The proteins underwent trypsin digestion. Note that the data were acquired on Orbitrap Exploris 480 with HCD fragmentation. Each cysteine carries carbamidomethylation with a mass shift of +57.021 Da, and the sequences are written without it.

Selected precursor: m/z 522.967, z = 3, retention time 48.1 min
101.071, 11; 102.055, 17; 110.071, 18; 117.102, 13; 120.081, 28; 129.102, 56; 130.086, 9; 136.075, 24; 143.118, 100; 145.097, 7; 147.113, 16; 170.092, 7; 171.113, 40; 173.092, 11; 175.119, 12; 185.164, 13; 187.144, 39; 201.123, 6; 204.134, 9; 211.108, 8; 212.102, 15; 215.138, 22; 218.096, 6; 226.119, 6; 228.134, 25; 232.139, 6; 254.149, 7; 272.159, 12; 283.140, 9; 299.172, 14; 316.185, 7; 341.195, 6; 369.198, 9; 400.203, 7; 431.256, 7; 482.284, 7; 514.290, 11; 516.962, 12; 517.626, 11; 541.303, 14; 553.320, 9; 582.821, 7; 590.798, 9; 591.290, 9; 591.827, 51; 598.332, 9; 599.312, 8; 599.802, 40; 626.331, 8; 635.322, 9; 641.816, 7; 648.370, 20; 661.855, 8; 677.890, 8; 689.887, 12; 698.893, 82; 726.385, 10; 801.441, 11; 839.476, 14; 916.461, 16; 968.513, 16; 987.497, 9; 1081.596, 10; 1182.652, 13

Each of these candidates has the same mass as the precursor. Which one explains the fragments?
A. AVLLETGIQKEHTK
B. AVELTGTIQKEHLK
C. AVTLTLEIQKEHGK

C

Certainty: 99%
Fragment matches: a2 143.118; y12++ 698.893; y1-H2O 129.102; y10++ 591.827; b2 171.113; TL-CO internal 187.144; TL internal 215.138; y11++ 648.370; immonium H 110.071; immonium E 102.055; y8 968.513; y1 147.113; y9++ 541.303; y7 839.476; y10 1182.652; y12-H2O++ 689.887; parent-H2O+++ 516.962; b3 272.159; immonium Q 101.071; y6 726.385; y9 1081.596; y2 204.134; y1-NH3 130.086; y5 598.332; TLT internal 316.185; y10-H2O++ 582.821; b3-H2O 254.149; y3 341.195; VT internal 201.123